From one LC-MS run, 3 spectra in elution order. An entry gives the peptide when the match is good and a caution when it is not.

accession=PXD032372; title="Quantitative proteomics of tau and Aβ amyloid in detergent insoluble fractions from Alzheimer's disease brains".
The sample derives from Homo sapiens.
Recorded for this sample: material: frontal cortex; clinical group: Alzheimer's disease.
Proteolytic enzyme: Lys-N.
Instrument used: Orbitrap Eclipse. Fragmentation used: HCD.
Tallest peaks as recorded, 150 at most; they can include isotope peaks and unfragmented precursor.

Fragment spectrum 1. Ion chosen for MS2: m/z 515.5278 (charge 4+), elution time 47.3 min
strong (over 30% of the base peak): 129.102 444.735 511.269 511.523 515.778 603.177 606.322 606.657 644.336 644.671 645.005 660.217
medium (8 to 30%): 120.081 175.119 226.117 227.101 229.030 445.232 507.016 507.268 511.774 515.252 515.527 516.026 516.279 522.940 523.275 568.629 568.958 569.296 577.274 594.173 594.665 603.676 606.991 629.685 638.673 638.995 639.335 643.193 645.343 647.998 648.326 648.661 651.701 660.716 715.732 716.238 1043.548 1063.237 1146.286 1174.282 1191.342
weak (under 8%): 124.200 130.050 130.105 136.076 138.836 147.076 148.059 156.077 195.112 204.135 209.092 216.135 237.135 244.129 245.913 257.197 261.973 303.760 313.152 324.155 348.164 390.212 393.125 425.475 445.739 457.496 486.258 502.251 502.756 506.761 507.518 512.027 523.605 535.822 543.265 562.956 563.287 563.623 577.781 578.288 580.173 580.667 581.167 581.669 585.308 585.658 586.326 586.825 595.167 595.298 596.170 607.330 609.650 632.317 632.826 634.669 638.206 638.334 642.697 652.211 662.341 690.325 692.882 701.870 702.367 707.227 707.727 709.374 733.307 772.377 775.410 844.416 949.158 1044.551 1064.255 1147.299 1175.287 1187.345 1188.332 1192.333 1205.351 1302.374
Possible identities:
  KNLHFRLFDVGGQRSER (prob. 0.99)
Ions assigned:
y_1 175.119
y_8++ 444.735
y_9++ 502.251
y_11++ 632.317
y_13+++ 522.940
y_14+++ 568.629
y_15+++ 606.322
y_16+++ 644.336
b_9++ 586.326
b_12++ 692.882
y_7-NH3 772.377
y_12-NH3++ 701.870
b_2-NH3 226.117
b_6-NH3++ 390.212
p-NH3++++ 511.269
p++++ 515.527
Imm-F 120.081
y_8++ isotope 445.232
y_9++ isotope 502.756
p-NH3++++ isotope 511.523
p-NH3++++ 2nd isotope 511.774
p-NH3++++ 3rd isotope 512.027
p++++ isotope 515.778
p++++ 2nd isotope 516.026
p++++ 3rd isotope 516.279
y_13+++ isotope 523.275
y_13+++ 2nd isotope 523.605
y_14+++ isotope 568.958
y_14+++ 2nd isotope 569.296
b_9++ isotope 586.825
y_15+++ isotope 606.657
y_15+++ 2nd isotope 606.991
y_15+++ 3rd isotope 607.330
y_16+++ isotope 644.671
y_16+++ 2nd isotope 645.005
y_16+++ 3rd isotope 645.343
y_12-NH3++ isotope 702.367

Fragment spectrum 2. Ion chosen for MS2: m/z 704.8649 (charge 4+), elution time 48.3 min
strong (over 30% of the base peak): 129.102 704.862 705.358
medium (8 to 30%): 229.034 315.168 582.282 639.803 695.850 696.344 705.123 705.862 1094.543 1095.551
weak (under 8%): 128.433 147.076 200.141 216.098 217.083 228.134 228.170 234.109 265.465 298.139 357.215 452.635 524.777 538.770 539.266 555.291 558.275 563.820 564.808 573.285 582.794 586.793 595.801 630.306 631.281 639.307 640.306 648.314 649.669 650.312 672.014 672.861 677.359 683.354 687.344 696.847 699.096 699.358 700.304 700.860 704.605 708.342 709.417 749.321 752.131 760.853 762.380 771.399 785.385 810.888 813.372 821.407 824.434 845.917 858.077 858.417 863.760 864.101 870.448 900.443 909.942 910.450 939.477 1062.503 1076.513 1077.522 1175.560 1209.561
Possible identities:
  KVQTANEVKQAVEQQIQSHRETHQ (prob. 0.90)
Ions assigned:
y_1 147.076
y_11++ 696.344
y_12++ 760.853
y_14++ 845.917
y_15++ 909.942
y_16+++ 649.669
y_22+++ 863.760
b_2 228.170
b_7 771.399
b_10++ 563.820
y_11-H2O++ 687.344
b_10-NH3++ 555.291
p++++ 704.862
p+++ 939.477
y_11++ isotope 696.847
y_22+++ isotope 864.101
y_15++ isotope 910.450

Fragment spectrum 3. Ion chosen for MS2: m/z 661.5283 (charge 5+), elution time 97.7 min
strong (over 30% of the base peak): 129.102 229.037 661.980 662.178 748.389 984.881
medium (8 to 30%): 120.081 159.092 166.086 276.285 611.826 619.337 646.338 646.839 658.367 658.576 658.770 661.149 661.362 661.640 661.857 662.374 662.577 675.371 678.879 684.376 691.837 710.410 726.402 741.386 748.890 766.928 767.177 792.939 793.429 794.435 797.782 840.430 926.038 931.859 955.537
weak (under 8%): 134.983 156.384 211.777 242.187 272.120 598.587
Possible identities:
  KVDKHPDSTTLC[Carbamidomethyl]LIAAEAGLSEEETQKWF (prob. 0.60)
Ions assigned:
y_1 166.086
b_11++ 611.826
b_12++ 691.837
b_13++ 748.389
b_15++ 840.430
Imm-F 120.081
Imm-W 159.092
b_13++ isotope 748.890